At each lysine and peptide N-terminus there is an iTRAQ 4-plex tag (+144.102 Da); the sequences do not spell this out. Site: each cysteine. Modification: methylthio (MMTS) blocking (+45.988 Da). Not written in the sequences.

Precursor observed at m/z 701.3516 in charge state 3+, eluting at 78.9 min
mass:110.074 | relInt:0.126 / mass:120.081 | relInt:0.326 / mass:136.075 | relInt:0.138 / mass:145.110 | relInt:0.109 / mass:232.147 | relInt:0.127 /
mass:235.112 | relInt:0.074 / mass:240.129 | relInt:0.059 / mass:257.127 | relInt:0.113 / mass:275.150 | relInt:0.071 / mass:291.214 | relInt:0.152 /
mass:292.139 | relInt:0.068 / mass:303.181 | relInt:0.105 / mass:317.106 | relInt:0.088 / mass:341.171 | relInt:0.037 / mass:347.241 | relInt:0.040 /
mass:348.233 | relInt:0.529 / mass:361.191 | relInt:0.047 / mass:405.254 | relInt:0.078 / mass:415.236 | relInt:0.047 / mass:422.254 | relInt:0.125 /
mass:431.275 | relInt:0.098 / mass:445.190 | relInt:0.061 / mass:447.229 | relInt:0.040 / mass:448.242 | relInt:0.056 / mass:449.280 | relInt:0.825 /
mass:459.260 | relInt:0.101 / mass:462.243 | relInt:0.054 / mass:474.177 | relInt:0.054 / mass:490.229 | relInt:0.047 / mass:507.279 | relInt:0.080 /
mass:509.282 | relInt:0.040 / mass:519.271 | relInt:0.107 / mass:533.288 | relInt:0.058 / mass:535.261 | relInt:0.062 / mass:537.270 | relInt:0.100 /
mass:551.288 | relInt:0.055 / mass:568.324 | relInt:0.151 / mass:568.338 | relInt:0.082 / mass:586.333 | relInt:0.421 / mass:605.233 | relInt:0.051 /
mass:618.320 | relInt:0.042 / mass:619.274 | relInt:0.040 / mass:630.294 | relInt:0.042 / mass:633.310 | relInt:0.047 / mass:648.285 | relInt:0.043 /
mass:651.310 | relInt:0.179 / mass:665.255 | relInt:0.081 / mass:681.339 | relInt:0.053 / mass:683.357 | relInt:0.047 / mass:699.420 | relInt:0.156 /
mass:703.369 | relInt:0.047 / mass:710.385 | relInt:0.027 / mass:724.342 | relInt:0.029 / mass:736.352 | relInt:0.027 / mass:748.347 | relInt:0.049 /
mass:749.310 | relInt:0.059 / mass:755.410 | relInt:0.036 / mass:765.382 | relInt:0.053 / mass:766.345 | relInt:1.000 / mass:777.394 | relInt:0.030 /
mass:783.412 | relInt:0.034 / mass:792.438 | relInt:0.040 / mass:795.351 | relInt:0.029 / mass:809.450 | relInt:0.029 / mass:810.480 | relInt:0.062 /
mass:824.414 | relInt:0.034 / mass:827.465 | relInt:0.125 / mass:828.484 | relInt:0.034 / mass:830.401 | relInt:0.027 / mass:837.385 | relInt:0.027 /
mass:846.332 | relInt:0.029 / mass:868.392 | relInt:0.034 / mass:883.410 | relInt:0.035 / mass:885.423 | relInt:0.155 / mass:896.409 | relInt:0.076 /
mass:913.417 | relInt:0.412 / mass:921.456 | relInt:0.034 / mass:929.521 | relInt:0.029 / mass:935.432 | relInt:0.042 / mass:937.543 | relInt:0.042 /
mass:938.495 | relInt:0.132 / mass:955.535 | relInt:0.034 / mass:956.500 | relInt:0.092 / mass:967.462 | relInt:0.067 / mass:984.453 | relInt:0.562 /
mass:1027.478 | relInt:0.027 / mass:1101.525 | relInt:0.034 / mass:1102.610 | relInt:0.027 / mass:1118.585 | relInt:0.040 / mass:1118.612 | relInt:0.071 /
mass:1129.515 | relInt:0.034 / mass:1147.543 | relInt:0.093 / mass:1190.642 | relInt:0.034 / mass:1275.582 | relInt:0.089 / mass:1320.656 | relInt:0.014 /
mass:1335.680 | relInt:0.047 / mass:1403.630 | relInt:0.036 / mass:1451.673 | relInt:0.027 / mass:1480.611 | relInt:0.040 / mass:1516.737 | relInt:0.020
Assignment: SAFSNDFAYQQIHTGK, 99%
Chemical formula: C89[13C]6H140N24[15N]2O28
Calculated monoisotopic mass: 2101.0472 Da
Error: -6.8 ppm
Bond coverage: 13 of 15
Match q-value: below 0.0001
Protein: Quinol oxidase (DN052_12950, A0A2W1K1S5)
Location: 296-311
Species: Acidithiobacillus ferrooxidans
Neutral mass: 2101.033 Da
Marked peaks:
m/z 110.074: H immonium
m/z 120.081: F immonium
m/z 136.075: Y immonium
m/z 145.110: whole tag
m/z 291.214: y1+
m/z 303.181: b2+
m/z 317.106: int(SND)
m/z 348.233: y2+
m/z 422.254: a3+
m/z 431.275: y3-H2O+
m/z 449.280: y3+
m/z 509.282: a4+
m/z 519.271: b4-H2O+
m/z 537.270: b4+
m/z 551.288: y8-NH3++
m/z 568.338: y4-H2O+
m/z 586.333: y4+
m/z 633.310: b5-H2O+
m/z 651.310: b5+
m/z 699.420: y5+
m/z 748.347: b6-H2O+
m/z 749.310: b6-NH3+
m/z 766.345: b6+
m/z 885.423: a7+
m/z 913.417: b7+
m/z 937.543: y7-H2O+
m/z 955.535: y7+
m/z 984.453: b8+
m/z 1118.612: y8+
m/z 1129.515: b9-H2O+
m/z 1275.582: b10+
m/z 1403.630: b11+
m/z 1516.737: b12+

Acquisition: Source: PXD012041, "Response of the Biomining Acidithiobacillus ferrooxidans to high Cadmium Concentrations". This sample is of Acidithiobacillus ferrooxidans ATCC 53993 origin. The study asks how the biomining acidophile Acidithiobacillus ferrooxidans ATCC 53993 copes with high cadmium concentrations. Cells grown without cadmium, cells adapted to 100 mM CdSO4 and cells given a 60 min shock in 75 mM CdSO4 were compared by iTRAQ 4-plex quantitative proteomics. The three labelled samples were pooled into one mix, which was injected three times as technical replicates. Conditions of this sample: strain: ATCC 53993; material: cells; itraq mix: control (114), adapted to 100 mM CdSO4 (115), 60 min shock in 75 mM CdSO4 (116). Cleavage enzyme: trypsin. Mass spectrometer: TripleTOF 5600.